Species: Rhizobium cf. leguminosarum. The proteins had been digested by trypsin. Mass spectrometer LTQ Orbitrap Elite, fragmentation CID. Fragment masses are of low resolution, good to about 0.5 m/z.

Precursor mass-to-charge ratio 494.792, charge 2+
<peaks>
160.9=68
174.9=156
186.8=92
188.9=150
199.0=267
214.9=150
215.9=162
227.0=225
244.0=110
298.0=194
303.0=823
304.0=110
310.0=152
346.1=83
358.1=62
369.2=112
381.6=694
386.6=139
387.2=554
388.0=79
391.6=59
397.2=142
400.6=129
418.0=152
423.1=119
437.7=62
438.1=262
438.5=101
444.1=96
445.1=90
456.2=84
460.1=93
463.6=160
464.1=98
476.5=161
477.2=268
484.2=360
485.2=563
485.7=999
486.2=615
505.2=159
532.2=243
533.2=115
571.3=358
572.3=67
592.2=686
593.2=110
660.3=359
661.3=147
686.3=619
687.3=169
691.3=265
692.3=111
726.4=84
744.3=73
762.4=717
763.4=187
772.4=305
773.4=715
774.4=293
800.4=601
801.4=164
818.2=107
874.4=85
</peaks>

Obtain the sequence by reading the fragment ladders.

With a charge of 2+, the precursor at m/z 494.792 amounts to 987.569 Da as a neutral molecule.

y ladder, starting at 19.018 for water plus a proton, read from the C-terminus:
y1 174.9: +155.9 = R
y2 303.0: +128.1 = K/Q
y3 418.0: +115.0 = D
y4 505.2: +87.2 = S
y5 592.2: +87.0 = S
y6 691.3: +99.1 = V
y7 762.4: +71.1 = A
Spacing between the final y ion and MH+: 226.2 = possibly E + P, or L/I + L/I (order not shown)

Start at 1.007 (a proton) and follow the b series from the N-terminus:
b2 227.0: +226.0 = possibly E + P, or L/I + L/I (order not shown)
b3 298.0: +71.0 = A
b4 397.2: +99.2 = V
b5 484.2: +87.0 = S
b6 571.3: +87.1 = S
b7 686.3: +115.0 = D
Between the last b ion and the whole peptide (MH+ - H2O): 284.3 = possibly F + H, or H + M(+15.99), or K/Q + R (order not shown)

Partial sequence: <226.0>AVSSD(K/Q)R.

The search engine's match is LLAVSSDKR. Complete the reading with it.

LL accounts for the 226.0 gap (calc. 226.168).
Peptide mass: 987.571 Da (calculated).

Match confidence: confident
What each peak is:
485.7  p-H2O(2+)
303.0  y2
762.4  y7
381.6  y7(2+)
592.2  y5
686.3  b7
484.2  b5
571.3  b6
199.0  a2
691.3  y6
227.0  b2
298.0  b3
763.4  y7 M+1
687.3  b7 M+1
505.2  y4
174.9  y1
418.0  y3
397.2  b4
369.2  a4
692.3  y6 M+1
593.2  y5 M+1
346.1  y6(2+)
744.3  y7-H2O
572.3  b6 M+1